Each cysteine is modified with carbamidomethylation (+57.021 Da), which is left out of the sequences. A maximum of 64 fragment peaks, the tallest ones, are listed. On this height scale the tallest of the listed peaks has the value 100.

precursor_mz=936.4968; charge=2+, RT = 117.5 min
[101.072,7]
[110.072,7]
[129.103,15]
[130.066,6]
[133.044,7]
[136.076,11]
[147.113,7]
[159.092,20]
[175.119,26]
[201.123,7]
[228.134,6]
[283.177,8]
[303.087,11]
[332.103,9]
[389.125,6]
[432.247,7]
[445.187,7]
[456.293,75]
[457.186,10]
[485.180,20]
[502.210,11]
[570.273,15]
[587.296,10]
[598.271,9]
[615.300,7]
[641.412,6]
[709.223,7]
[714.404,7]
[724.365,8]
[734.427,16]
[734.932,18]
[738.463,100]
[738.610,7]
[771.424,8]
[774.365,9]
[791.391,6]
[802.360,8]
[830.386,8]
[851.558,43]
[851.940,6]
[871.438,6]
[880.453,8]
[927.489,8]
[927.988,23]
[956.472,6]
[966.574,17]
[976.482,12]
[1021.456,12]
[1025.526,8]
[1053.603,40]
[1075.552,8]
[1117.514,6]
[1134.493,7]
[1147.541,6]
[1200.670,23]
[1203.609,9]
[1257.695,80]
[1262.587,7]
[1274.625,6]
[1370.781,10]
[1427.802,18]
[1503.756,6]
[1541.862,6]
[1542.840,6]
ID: LGCNGLGFSDLPGKPLAR
Posterior probability: 99%
Modified residues: only the fixed ones | Bonds covered: 12 of 17 | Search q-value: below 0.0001 | Protein: cGMP-dependent 3',5'-cyclic phosphodiesterase (PDE2A, O00408) | Protein positions: 117-134 | Taxon: Homo sapiens | Order taken from the database: L1-C3, G13-K14, P15-A17
Fragment matches:
ion	m/z
Imm-C(cam)	133.04
y1	175.12
internal GLG	228.13
internal PGK	283.18
internal GCN	332.10
internal GCNG	389.13
b4	445.19
y4	456.29
b5-NH3	485.18
b5	502.21
a6	587.30
b6-NH3	598.27
b6	615.30
y6	641.41
y14²⁺	714.40
y7	738.46
y15²⁺	771.42
b8-NH3	802.36
y8	851.56
y17-NH3²⁺	871.44
parent-H2O²⁺	927.49
parent-NH3²⁺	927.99
y9	966.57
y10	1053.60
b11-NH3	1117.51
y11	1200.67
y12	1257.70
y13	1370.78
y14	1427.80
y15	1541.86

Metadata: Source organism: Homo sapiens. Sample details: material: brain tissue; clinical group: idiopathic Parkinson's disease. Cleaved with trypsin. Which instrument and fragmentation? Q Exactive HF and HCD.